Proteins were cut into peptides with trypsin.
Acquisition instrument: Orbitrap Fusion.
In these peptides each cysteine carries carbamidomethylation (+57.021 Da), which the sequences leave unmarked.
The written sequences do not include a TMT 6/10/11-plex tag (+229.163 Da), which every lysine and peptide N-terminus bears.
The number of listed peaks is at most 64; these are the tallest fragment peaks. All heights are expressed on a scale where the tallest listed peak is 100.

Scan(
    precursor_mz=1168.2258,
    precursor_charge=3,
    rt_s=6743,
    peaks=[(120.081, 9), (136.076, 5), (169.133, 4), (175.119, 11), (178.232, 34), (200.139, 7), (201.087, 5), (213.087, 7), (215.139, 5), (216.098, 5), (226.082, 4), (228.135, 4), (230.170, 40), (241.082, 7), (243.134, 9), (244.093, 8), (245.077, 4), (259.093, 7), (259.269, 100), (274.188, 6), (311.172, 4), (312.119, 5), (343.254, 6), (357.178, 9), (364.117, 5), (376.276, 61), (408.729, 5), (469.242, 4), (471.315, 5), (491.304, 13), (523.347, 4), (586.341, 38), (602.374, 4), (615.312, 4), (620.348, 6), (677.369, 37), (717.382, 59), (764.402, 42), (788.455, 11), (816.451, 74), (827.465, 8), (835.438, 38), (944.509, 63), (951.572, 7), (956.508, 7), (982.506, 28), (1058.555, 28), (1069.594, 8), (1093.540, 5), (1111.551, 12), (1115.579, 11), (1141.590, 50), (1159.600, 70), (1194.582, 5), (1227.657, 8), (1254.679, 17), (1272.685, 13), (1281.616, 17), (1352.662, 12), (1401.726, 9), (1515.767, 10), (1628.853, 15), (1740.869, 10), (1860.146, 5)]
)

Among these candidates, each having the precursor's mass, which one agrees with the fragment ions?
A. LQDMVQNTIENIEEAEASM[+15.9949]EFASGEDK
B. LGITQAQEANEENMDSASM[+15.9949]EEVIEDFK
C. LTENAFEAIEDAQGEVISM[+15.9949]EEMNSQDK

A: LQDMVQNTIENIEEAEASM[+15.9949]EFASGEDK. b and y ion matches: 20 for A, 3 for B and 3 for C.

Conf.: secure, 99%
Peak annotations:
  120.081 Imm-F
  200.139 int. VQ-CO
  201.087 int. EA
  215.139 int. TI
  216.098 int. NT
  228.135 int. VQ
  230.170 tag ion
  241.082 int. EE-H2O
  243.134 int. IE
  244.093 int. QD
  245.077 int. ED
  259.093 int. EE
  343.254 b_1
  357.178 int. IEN
  364.117 int. SM[+15.9949]E
  376.276 y_1
  471.315 b_2
  491.304 y_2
  586.341 b_3
  620.348 y_3
  677.369 y_4
  717.382 b_4
  764.402 y_5
  788.455 a_5
  816.451 b_5
  835.438 y_6
  944.509 b_6
  982.506 y_7
  1058.555 b_7
  1093.540 y_8-H2O
  1111.551 y_8
  1141.590 b_8-H2O
  1159.600 b_8
  1194.582 y_9-CH4SO
  1254.679 b_9-H2O
  1272.685 b_9
  1281.616 y_10-CH4SO
  1352.662 y_11-CH4SO
  1401.726 b_10
  1515.767 b_11
  1628.853 b_12
  1740.869 b_13-NH3